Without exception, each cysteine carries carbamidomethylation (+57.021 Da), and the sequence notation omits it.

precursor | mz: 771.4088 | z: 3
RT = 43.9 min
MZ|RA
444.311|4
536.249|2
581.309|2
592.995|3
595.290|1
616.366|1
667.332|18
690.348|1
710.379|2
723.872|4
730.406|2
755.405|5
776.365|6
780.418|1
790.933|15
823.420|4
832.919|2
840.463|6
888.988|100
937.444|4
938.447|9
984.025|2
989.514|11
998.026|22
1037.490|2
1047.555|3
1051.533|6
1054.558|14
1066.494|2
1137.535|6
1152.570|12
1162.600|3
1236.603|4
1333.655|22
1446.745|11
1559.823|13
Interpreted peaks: 444.31: y4, 616.37: y6, 730.41: y7, 755.41: y13++, 790.93: y14++, 840.46: y15++, 888.99: y16++, 998.03: y17++, 1054.56: y18++, 536.25: b4, 1037.49: b9, 989.51: y17-NH3++
Candidates: {"GFIW[Dioxidation]PVAAYREFLNGDLIAK": "fairly confident, 90%"}
PTMs: dioxidation on W4; Molecular formula: C110H162N26O29; Theoretical neutral mass: 2311.2001 Da; Neutral mass: 2311.205 Da; Order not fixed by the main ion series: G1-F2, A8-Y9, R10-L13, G15-D16, L17-K20

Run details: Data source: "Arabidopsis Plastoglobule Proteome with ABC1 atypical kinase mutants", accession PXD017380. This one is from Arabidopsis thaliana. Experimental condition: strain: Col-0; time: 2.5 weeks growth; medium: soil, 16 hour photoperiod. Digestion of the proteins employed trypsin. Mass spectrometer used: Q Exactive.